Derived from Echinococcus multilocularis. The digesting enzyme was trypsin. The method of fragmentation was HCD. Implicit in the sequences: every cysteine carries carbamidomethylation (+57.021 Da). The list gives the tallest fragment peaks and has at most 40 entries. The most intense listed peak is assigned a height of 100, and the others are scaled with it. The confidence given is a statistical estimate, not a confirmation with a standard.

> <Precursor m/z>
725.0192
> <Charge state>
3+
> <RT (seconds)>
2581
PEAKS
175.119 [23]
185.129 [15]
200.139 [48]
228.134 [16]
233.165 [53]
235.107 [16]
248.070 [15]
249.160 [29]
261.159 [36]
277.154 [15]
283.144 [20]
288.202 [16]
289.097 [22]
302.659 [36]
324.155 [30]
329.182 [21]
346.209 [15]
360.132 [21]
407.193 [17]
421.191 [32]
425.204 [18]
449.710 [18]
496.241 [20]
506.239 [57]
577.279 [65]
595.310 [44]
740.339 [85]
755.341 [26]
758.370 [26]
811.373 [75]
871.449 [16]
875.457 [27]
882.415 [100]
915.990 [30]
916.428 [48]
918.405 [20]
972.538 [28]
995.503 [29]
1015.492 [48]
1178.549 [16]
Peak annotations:
346.209  y3+ +QAK
506.239  y4+ +C
577.279  y5+ +A
740.339  y6+ +Y
811.373  y7+ +A
882.415  y8+ +A
995.503  y9+ +L
261.159  b2+ +IF
421.191  b3+ +C
916.428  b8+
1015.492  b9+ +V
1178.549  b10+ +Y
200.139  y2-H2O+
329.182  y3-NH3+
233.165  a2+
185.129  int. LA
235.107  int. AY
249.160  int. YL-CO
277.154  int. YL
289.097  int. CQ
324.155  int. PPE
360.132  int. ACQ
425.204  int. PPET
496.241  int. PPETA
595.310  int. PPETAV
Possible peptides:
1) IFCPPETAVYLAAYACQAK | near certain
Modifications: only the fixed ones; Calculated mass: 2172.0384 Da; Intensity explained: 74%; Cleavages seen: 11 of 18; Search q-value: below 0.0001; Taxon: Echinococcus multilocularis; Measured neutral mass: 2172.036 Da